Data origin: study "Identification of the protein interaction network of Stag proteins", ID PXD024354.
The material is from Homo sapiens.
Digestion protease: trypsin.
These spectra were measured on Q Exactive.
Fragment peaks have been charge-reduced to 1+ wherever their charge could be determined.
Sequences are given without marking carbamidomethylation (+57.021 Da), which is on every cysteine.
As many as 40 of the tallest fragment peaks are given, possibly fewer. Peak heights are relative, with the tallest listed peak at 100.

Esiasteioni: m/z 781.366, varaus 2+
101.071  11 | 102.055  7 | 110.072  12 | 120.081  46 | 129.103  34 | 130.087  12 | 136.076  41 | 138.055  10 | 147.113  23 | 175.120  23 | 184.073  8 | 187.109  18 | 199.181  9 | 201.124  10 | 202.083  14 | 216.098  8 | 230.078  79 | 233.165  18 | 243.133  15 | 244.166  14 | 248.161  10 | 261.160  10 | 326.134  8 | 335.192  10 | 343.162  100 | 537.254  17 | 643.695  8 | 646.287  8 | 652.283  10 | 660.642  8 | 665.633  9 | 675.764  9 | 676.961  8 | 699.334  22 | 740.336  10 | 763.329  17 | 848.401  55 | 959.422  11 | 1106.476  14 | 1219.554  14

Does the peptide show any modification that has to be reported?
Modifications to report: none.

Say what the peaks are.
102.055 [immonium E] | 129.103 [y1-H2O] | 130.087 [y1-NH3] | 147.113 [y1] | 202.083 [a2] | 230.078 [b2] | 243.133 [LE internal] | 248.161 [y2] | 326.134 [b3-NH3] | 335.192 [y3] | 343.162 [b3] | 537.254 [y5] | 652.283 [y6] | 848.401 [y8] | 959.422 [y9-H2O] | 1106.476 [y10] | 1219.554 [y11]

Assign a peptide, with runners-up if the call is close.
1. NDILEEPVDSDSTK, 99%

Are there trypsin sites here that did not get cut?
No.

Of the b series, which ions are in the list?
b2 and b3.